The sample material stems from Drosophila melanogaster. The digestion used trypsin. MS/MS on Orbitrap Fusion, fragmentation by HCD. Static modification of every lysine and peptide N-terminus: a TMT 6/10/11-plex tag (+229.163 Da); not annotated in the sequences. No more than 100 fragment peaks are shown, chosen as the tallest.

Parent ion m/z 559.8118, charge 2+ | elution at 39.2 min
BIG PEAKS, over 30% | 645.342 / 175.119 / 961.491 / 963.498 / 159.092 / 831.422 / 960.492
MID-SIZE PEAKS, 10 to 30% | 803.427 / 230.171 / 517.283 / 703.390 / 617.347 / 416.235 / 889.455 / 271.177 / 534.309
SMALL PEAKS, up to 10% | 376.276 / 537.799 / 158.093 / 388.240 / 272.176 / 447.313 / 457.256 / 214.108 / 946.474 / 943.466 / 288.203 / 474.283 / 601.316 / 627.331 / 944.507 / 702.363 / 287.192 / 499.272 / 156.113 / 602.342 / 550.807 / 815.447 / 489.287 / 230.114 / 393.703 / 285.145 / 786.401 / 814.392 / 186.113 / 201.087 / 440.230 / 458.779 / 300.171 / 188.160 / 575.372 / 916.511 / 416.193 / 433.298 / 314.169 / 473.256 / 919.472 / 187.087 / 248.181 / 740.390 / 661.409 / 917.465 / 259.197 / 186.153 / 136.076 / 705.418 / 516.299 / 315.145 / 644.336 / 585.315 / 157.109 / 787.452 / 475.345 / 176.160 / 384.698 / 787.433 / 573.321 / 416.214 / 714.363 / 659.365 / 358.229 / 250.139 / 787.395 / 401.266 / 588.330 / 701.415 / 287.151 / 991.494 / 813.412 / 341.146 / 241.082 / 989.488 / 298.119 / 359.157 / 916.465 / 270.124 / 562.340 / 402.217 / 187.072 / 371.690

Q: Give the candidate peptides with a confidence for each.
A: GETQWIR (prob. 0.99)

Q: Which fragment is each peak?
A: b4 = 645.342, y1 = 175.119, W immonium = 159.092, b5 = 831.422, a5 = 803.427, whole tag = 230.171, b3 = 517.283, y5 = 703.390, a4 = 617.347, b2 = 416.235, y2-NH3 = 271.177, y1-NH3 = 158.093, a2 = 388.240, WI-CO internal = 272.176, y3-NH3 = 457.256, y2 = 288.203, y3 = 474.283, b4-H2O = 627.331, b6 = 944.507, b1 = 287.192, b3-H2O = 499.272, y4 = 602.342, prec-H2O²⁺ = 550.807, a3 = 489.287, TQ internal = 230.114, b5-NH3 = 814.392, WI internal = 300.171, a6 = 916.511, TQW internal = 416.193, a1 = 259.197, QW internal = 315.145, y4-NH3 = 585.315, y1-H2O = 157.109, QW-CO internal = 287.151, b5-H2O = 813.412, ETQ-H2O internal = 341.146, ETQ internal = 359.157

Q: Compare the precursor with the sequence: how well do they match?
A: Referenced to the computed m/z of 559.8114, the error is +0.7 ppm.